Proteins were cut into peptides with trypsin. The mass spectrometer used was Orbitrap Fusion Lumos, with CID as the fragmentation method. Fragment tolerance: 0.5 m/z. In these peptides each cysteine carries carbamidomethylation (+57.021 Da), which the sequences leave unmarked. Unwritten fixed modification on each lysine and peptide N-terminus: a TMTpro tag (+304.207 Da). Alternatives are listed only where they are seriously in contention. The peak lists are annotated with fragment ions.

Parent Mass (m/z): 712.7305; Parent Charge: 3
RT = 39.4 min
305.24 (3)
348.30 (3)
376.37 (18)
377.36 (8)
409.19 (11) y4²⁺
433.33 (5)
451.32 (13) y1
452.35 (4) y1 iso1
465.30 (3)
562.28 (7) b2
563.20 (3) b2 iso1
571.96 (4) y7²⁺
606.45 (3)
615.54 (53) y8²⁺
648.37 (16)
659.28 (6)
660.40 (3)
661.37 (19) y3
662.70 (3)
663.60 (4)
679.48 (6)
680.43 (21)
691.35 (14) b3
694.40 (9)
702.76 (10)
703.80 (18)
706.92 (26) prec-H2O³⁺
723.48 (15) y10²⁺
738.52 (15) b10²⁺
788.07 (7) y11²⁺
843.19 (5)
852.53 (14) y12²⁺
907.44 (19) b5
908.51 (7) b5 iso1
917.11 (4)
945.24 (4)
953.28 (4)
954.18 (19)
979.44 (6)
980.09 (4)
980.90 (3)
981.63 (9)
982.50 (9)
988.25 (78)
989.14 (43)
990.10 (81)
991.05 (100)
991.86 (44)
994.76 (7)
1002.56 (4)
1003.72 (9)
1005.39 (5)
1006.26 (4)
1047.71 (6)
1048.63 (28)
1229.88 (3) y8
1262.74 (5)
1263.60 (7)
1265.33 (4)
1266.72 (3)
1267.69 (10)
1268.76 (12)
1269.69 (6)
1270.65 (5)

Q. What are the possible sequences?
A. QEESESPVERPLK [almost certain]

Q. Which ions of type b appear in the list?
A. b2, b3, b5 and b10.